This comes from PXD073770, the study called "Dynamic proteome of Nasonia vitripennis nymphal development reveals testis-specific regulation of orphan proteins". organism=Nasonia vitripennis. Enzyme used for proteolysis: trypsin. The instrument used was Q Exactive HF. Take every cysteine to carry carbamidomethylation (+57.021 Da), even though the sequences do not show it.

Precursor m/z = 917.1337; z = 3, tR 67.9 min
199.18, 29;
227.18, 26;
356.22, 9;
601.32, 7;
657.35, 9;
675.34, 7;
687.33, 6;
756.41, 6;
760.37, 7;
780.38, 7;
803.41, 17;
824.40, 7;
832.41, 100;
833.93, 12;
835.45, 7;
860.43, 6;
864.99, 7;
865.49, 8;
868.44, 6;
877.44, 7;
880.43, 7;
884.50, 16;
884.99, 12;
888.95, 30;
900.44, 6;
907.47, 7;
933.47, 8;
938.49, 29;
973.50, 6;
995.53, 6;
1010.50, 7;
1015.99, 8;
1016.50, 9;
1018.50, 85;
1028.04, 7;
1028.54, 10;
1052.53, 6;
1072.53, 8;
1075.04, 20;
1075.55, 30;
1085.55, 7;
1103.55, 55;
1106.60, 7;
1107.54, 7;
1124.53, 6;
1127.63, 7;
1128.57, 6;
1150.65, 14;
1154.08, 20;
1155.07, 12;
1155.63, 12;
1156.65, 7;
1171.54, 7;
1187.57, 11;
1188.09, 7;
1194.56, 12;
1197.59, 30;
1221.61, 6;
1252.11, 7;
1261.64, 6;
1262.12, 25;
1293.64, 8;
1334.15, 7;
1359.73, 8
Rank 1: LLESTGICVIPGSGFGQRPGTYHFR
Match probability: 0.90
PTMs: only the fixed ones | Calculated monoisotopic mass: 2748.3806 Da | Mass error: -0.5 ppm | Backbone bonds with an ion: 11 of 24 | Protein: alanine transaminase (A0A7M7GC84) | Position in protein: 502-526 | Organism: Nasonia vitripennis | Precursor neutral mass: 2748.379 Da | Order not shown by the fragments: P11-R18, G20-R25
Matched peaks: a2 = 199.18, b2 = 227.18, b3 = 356.22, b6 = 601.32, y6 = 780.38, y15(2+) = 832.41, y7 = 877.44, y16-NH3(2+) = 880.43, y16(2+) = 888.95, y17(2+) = 938.49, b9 = 973.50, y8-NH3 = 1016.50, y18(2+) = 1018.50, y19(2+) = 1075.04, y19(2+) isotope = 1075.55, y20(2+) = 1103.55, y21(2+) = 1154.08, y22(2+) = 1197.59, y23(2+) = 1262.12